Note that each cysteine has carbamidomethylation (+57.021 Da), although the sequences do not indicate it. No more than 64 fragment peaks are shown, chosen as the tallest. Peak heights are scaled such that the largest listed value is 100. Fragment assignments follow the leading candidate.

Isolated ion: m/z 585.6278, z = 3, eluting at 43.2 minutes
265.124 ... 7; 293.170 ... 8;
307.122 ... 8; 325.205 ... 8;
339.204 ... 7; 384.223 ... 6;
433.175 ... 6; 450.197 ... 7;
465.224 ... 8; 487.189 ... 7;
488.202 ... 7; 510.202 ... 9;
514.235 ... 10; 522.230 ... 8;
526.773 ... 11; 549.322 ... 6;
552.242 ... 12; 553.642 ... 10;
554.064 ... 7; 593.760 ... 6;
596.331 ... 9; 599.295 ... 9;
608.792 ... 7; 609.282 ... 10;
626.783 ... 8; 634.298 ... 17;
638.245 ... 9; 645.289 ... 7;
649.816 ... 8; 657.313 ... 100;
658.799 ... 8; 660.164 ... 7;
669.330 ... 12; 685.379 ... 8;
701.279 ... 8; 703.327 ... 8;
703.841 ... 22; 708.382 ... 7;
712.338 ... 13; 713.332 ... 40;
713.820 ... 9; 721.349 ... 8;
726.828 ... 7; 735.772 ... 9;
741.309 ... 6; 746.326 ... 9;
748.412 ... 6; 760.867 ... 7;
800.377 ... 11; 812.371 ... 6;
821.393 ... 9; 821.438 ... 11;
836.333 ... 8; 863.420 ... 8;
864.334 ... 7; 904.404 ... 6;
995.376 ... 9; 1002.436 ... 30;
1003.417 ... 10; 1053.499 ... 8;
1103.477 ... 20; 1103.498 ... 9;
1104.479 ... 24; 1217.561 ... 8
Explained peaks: 339.20 int. IQP; 552.24 y10^2; 608.79 y11^2; 645.29 int. PITSDM; 657.31 y12^2; 669.33 y6; 712.34 y13-18^2; 721.35 y13^2; 800.38 y7; 1002.44 y9; 1103.48 y10; 1104.48 y10 13C
ID: SLIQPITSDMAQHADK
Posterior probability: 0.90
Modified residues: none; Precursor error: -3.0 ppm; Bonds covered: 7 of 15; Observed mass: 1753.862 Da; Stretches of unproven order: S1-I3, S8-D9, A11-K16

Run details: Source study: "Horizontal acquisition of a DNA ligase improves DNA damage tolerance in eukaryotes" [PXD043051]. This sample is of Adineta vaga origin. Recorded for this sample: material: whole animal soluble protein extract. For digestion, trypsin was used. Source instrument: timsTOF Pro.